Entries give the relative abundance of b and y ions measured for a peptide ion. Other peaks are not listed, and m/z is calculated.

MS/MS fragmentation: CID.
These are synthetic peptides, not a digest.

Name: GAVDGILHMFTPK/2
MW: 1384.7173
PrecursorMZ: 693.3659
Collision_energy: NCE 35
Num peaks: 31
228.134 30 b3
244.166 220 y2
343.161 90 b4
345.213 240 y3
380.694 30 y6(2+)
382.208 20 b8(2+)
400.183 60 b5
437.236 60 y7(2+)
447.729 10 b9(2+)
492.282 110 y4
493.778 30 y8(2+)
513.267 270 b6
522.289 579 y9(2+)
571.787 20 b11(2+)
579.802 400 y10(2+)
620.313 110 b12(2+)
623.322 370 y5
626.351 140 b7
629.337 270 y11(2+)
664.855 80 y12(2+)
760.381 789 y6
763.410 250 b8
873.465 999 y7
894.450 200 b9
986.549 130 y8
1041.519 480 b10
1043.571 470 y9
1142.566 569 b11
1158.598 280 y10
1239.619 10 b12
1257.666 30 y11

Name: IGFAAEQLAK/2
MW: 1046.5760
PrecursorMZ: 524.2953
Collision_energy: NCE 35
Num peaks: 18
171.113 60 b2
218.150 90 y2
318.181 190 b3
331.234 60 y3
389.218 190 b4
439.243 879 y8(2+)
459.293 150 y4
460.255 160 b5
467.753 50 y9(2+)
588.335 460 y5
589.298 180 b6
659.372 999 y6
717.357 50 b7
730.409 759 y7
830.441 140 b8
877.478 360 y8
901.478 210 b9
934.499 420 y9

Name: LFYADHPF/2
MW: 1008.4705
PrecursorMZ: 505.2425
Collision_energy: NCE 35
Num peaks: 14
261.160 360 b2
263.139 50 y2
374.177 40 b6(2+)
375.166 50 y6(2+)
400.198 20 y3
424.223 110 b3
448.701 70 y7(2+)
495.260 160 b4
515.225 70 y4
586.262 150 y5
610.287 20 b5
747.346 20 b6
749.325 999 y6
896.394 50 y7

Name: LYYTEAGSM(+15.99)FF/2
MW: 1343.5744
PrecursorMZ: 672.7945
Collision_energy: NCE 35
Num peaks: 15
277.155 172 b2
313.155 312 y2
440.218 312 b3
460.190 203 y3
541.266 437 b4
547.222 343 y4
604.244 999 y5
741.345 921 b6
798.367 343 b7
804.323 468 y7
885.399 140 b8
905.371 593 y8
1032.434 437 b9
1068.434 47 y9
1179.503 515 b10

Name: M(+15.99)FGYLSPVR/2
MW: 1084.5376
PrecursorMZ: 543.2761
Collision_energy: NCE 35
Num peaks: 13
175.119 40 y1
295.111 330 b2
352.133 260 b3
371.240 390 y3
458.272 919 y4
515.196 460 b4
571.356 919 y5
628.280 430 b5
715.312 120 b6
734.420 400 y6
791.441 999 y7
911.433 40 b8
938.509 50 y8

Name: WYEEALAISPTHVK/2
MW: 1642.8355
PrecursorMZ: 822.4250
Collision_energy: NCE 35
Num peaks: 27
246.181 20 y2
350.150 40 b2
383.240 40 y3
479.193 50 b3
484.288 20 y4
581.341 340 y5
583.332 10 y11(2+)
608.235 60 b4
647.854 90 y12(2+)
668.373 999 y6
679.272 90 b5
699.838 20 b12(2+)
729.385 60 y13(2+)
749.372 30 b13(2+)
781.457 529 y7
792.356 260 b6
852.494 629 y8
863.393 320 b7
965.578 320 y9
976.477 270 b8
1036.615 160 y10
1063.510 100 b9
1165.658 120 y11
1261.610 10 b11
1294.700 140 y12
1398.669 60 b12
1497.737 70 b13